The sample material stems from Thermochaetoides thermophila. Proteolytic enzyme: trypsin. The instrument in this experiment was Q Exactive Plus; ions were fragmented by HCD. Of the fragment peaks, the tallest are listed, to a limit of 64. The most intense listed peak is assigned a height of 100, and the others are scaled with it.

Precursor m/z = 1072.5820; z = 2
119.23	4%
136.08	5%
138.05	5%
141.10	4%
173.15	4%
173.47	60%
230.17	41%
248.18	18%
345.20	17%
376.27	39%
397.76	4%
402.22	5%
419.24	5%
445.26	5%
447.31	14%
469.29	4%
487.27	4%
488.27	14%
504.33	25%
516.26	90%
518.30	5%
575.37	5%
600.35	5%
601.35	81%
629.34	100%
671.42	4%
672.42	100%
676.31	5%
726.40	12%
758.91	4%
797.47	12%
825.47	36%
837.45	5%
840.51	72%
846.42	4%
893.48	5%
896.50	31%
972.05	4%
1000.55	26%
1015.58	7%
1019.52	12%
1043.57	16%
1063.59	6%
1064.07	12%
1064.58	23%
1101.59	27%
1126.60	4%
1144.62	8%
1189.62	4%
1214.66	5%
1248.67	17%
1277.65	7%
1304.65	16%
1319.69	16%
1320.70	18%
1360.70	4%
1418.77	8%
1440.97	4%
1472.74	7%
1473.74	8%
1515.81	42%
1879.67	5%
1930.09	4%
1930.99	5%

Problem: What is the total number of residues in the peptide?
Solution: The peptide is 17 residues long.

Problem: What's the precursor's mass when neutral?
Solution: The calculation (m/z − 1.00728) × 2 returns 2143.149 Da.

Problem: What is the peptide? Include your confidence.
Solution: [+229.1629]-DGNIPVAFTC[+57.0215]PAPAGAK[+229.1629] (99%)

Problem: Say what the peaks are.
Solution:
629.34 → b4
672.42 → y5
516.26 → b3
601.35 → a4
840.51 → y7
1515.81 → y13
230.17 → cleaved tag
376.27 → y1
825.47 → b6
896.50 → b7
1101.59 → y9
1000.55 → y8
504.33 → y3
1064.58 → precursor-NH3++ iso1
345.20 → b1
1248.67 → y10
1043.57 → b8
1319.69 → y11
1304.65 → b10
447.31 → y2
488.27 → a3
1064.07 → precursor-NH3++
797.47 → a6
726.40 → b5
1144.62 → b9
1473.74 → b12 iso1
1418.77 → y12
1015.58 → a8
1472.74 → b12
1063.59 → precursor-H2O++
676.31 → PVAFTC[+57.0215] internal
402.22 → b2
575.37 → y4
1126.60 → b9-H2O

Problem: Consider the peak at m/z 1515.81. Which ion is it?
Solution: Peak m/z 1515.81 -> y13: the last 13 residues (PVAFTCPAPAGAK), charge 1+.

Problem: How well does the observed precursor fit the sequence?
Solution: By calculation the m/z is 1072.5824, which means an error of -0.3 ppm.

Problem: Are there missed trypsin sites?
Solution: There are none.